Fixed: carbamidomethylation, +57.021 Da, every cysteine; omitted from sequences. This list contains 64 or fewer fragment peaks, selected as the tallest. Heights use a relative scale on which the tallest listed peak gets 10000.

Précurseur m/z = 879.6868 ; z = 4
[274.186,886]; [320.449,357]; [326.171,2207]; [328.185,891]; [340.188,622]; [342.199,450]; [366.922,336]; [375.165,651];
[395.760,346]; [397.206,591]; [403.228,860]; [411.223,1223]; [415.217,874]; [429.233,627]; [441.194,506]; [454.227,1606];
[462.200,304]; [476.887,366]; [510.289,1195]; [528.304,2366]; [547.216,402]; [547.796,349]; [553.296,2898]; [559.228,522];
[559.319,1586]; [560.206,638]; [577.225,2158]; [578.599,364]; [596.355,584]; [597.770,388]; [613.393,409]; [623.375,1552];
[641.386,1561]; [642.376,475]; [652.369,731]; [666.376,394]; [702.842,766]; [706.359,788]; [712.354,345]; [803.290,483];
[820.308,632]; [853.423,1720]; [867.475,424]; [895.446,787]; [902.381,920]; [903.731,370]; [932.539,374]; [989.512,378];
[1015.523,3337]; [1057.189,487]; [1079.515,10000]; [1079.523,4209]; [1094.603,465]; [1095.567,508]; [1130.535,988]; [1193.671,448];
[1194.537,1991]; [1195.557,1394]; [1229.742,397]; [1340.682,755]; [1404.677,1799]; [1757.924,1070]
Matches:
#1 SLVDLLPEINVVAGDPYNSDPIDPEFM[Oxidation]GVEVR - 90%
Modified residues: oxidation on M27; Theoretical neutral mass: 3514.7178 Da; Precursor mass error: +0.1 ppm; Share of listed intensity explained: 62%
Annotated peaks:
[274.186,886] (y2); [320.449,357] (?); [326.171,2207] (internal DPI); [328.185,891] (internal LVD); [340.188,622] (internal LPE); [342.199,450] (internal DLL); [366.922,336] (?); [375.165,651] (internal PYN);
[395.760,346] (?); [397.206,591] (b4-18); [403.228,860] (y3); [411.223,1223] (?); [415.217,874] (b4); [429.233,627] (?); [441.194,506] (internal DPID); [454.227,1606] (internal PEIN);
[462.200,304] (internal PYNS); [476.887,366] (?); [510.289,1195] (b5-18); [528.304,2366] (b5); [547.216,402] (?); [547.796,349] (?); [553.296,2898] (internal PEINV); [559.228,522] (?);
[559.319,1586] (y5); [560.206,638] (?); [577.225,2158] (internal PYNSD); [578.599,364] (?); [596.355,584] (?); [597.770,388] (y10^2+); [613.393,409] (a6); [623.375,1552] (b6-18);
[641.386,1561] (b6); [642.376,475] (?); [652.369,731] (internal PEINVV); [666.376,394] (?); [702.842,766] (y12^2+); [706.359,788] (y6); [712.354,345] (?); [803.290,483] (?);
[820.308,632] (?); [853.423,1720] (y7); [867.475,424] (b8); [895.446,787] (?); [902.381,920] (?); [903.731,370] (?); [932.539,374] (?); [989.512,378] (?);
[1015.523,3337] (y9-64); [1057.189,487] (?); [1079.515,10000] (?); [1079.523,4209] (y9); [1094.603,465] (b10); [1095.567,508] (?); [1130.535,988] (?); [1193.671,448] (b11);
[1194.537,1991] (y10); [1195.557,1394] (?); [1229.742,397] (?); [1340.682,755] (y12-64); [1404.677,1799] (y12); [1757.924,1070] (?)

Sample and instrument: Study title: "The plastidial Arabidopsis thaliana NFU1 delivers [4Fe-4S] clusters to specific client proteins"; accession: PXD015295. Source organism: Arabidopsis thaliana. Protease used: trypsin. Tandem mass spectra were obtained on Q Exactive. Fragments with a clear isotope pattern were recalculated as singly charged ions.